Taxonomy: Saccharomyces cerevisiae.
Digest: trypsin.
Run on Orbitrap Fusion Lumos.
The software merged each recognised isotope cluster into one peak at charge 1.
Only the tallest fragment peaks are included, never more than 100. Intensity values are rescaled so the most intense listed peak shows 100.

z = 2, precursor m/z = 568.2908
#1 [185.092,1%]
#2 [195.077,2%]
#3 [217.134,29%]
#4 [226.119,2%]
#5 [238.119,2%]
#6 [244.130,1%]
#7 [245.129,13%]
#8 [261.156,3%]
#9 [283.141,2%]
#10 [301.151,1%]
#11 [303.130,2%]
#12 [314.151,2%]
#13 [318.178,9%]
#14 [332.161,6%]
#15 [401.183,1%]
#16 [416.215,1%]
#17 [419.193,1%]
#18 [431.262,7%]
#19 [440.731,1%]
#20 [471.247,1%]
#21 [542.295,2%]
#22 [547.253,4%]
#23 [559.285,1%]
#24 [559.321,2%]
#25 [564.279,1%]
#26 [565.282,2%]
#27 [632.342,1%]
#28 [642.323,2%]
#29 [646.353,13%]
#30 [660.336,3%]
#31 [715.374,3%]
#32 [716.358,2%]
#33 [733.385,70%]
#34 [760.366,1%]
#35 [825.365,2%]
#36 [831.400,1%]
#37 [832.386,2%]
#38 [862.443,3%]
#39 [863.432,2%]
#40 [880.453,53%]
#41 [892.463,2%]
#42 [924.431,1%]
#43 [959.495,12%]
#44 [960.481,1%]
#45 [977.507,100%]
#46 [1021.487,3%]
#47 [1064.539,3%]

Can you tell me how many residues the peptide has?
It contains 11 residues.

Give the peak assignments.
y9 977.507; y7 733.385; y8 880.453; internal PF-CO 217.134; y6 646.353; internal PF 245.129; y9-H2O 959.495; y3 318.178; y4 431.262; internal SPF 332.161; internal PFSSQ 547.253; y10 1064.539; y8-H2O 862.443; y2 261.156; y7-H2O 715.374; internal PFSSQL 660.336; y8-NH3 863.432; y7-NH3 716.358; b3-H2O 238.119; y5 559.321; y5-NH3 542.295; internal SSQ 303.130; internal SPF-H2O 314.151; internal SP 185.092; internal SPFS 419.193; internal SSQL 416.215; y8++ 440.731; p-H2O++ 559.285; y3-NH3 301.151; y2-NH3 244.130; y9-NH3 960.481

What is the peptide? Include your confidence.
ASPFSSQLGNK (0.99)

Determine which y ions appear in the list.
y2, y3, y4, y5, y6, y7, y8, y9 and y10.